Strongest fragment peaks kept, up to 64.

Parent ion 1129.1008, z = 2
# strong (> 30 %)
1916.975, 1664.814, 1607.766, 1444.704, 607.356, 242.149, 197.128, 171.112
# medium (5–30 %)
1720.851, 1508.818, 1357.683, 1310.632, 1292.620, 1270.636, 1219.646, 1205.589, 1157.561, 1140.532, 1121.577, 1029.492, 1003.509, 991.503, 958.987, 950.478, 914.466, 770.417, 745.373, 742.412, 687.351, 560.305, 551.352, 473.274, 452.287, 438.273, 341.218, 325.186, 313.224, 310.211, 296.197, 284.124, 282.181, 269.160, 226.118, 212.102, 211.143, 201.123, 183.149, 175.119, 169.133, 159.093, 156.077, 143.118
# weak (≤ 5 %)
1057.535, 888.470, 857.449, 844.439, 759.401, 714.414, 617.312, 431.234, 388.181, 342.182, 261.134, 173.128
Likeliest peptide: VAAVPVIYSSLQDGSYPQLLH, probability 99%
Chemical formula: C104H161N25O31
Monoisotopic mass: 2256.1790 Da
Mass error: +3.5 ppm
Explained intensity: 77%
Backbone bonds with an ion: 17 of 20
Neutral mass: 2256.187 Da
Specificity: one end was not made by the enzyme
Order not shown by the fragments: V1-A2, P17-L19
Peaks accounted for: 143.118 a2 | 156.077 y1 | 169.133 internal VP-CO | 171.112 b2 | 173.128 internal SL-CO | 197.128 internal VP | 201.123 internal SL | 226.118 internal PQ | 242.149 b3 | 269.160 y2 | 296.197 internal VPV | 310.211 internal PVI | 313.224 a4 | 341.218 b4 | 438.273 b5 | 452.287 internal PQLL | 473.274 internal PVIY | 560.305 internal PVIYS | 607.356 y5 | 770.417 y6 | 857.449 y7 | 914.466 y8 | 950.478 y17-NH3^2+ | 958.987 y17^2+ | 1029.492 y9 | 1140.532 y10-NH3 | 1157.561 y10 | 1270.636 y11 | 1357.683 y12 | 1444.704 y13 | 1607.766 y14 | 1720.851 y15 | 1916.975 y17

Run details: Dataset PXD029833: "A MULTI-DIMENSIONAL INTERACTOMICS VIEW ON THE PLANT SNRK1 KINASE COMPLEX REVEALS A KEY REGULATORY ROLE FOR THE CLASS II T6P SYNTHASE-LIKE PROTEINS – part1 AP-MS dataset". The sample was obtained from Arabidopsis thaliana. The digesting enzyme was trypsin.